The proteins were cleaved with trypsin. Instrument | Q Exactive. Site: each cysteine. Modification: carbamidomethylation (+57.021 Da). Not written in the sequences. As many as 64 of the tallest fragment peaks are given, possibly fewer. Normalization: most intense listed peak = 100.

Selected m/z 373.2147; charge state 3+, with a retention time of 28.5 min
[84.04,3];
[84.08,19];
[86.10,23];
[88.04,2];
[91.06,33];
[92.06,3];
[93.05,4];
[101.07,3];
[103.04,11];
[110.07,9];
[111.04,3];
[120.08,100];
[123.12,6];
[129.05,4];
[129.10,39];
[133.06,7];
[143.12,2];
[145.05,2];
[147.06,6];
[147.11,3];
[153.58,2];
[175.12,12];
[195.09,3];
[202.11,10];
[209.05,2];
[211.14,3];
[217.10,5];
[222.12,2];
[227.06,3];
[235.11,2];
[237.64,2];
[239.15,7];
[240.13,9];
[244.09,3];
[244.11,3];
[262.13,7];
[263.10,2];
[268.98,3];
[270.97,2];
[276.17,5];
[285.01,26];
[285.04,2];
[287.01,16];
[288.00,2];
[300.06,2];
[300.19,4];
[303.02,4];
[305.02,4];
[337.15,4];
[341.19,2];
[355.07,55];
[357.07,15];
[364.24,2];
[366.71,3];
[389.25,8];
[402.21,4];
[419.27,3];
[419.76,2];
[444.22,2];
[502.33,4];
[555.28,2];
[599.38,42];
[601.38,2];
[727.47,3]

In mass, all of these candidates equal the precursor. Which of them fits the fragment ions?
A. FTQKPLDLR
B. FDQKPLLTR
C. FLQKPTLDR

B. How many b and y ions match? 1 for A, 9 for B and 1 for C.

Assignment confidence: 0.99
Assigned peaks:
175.12: y1
276.17: y2
389.25: y3
502.33: y4
599.38: y5
300.19: y5++
727.47: y6
364.24: y6++
263.10: b2
419.27: y7-H2O++
419.76: y7-NH3++
235.11: a2
84.04: imm(Q-NH3)
84.08: imm(K-NH3)
86.10: imm(L/I)
88.04: imm(D)
101.07: imm(Q)
120.08: imm(F)